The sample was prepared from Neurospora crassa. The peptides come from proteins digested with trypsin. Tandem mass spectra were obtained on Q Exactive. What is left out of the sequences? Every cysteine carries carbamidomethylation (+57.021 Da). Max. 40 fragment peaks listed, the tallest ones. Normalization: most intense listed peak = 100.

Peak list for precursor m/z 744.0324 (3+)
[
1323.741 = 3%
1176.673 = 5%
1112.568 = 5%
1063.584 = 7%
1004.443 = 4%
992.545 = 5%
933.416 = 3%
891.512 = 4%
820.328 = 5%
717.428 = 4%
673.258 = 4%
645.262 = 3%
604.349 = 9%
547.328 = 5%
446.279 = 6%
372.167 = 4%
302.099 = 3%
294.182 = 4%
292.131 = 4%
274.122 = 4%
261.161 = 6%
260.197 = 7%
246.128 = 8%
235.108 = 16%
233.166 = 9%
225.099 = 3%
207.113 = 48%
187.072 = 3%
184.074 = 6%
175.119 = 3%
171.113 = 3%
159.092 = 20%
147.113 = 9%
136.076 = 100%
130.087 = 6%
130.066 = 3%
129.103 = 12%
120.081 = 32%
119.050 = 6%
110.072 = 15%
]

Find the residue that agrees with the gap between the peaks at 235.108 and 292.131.
Gap of 57.023 observed, consistent with residue mass 57.021 for glycine (G).

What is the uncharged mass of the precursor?
M = (m/z − 1.00728) × 3 = 2229.075 Da.

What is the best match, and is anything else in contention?
  YAGEDFSHFLATSSLGTWLK [high, 99%]

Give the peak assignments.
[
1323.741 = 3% y12
1176.673 = 5% y11
1112.568 = 5% n/a
1063.584 = 7% y10
1004.443 = 4% n/a
992.545 = 5% y9
933.416 = 3% n/a
891.512 = 4% n/a
820.328 = 5% n/a
717.428 = 4% y6
673.258 = 4% n/a
645.262 = 3% n/a
604.349 = 9% y5
547.328 = 5% y4
446.279 = 6% y3
372.167 = 4% internal FSH
302.099 = 3% internal GED
294.182 = 4% n/a
292.131 = 4% b3
274.122 = 4% b3-H2O
261.161 = 6% internal FL
260.197 = 7% y2
246.128 = 8% n/a
235.108 = 16% b2
233.166 = 9% internal FL-CO
225.099 = 3% internal SH
207.113 = 48% a2
187.072 = 3% internal GE
184.074 = 6% n/a
175.119 = 3% n/a
171.113 = 3% internal LG
159.092 = 20% Imm-W
147.113 = 9% y1
136.076 = 100% Imm-Y
130.087 = 6% y1-NH3
130.066 = 3% n/a
129.103 = 12% y1-H2O
120.081 = 32% Imm-F
119.050 = 6% n/a
110.072 = 15% Imm-H
]

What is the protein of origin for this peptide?
Multifunctional protein pyr-3 (pyr-3, Q7S8A6), residues 114 to 133.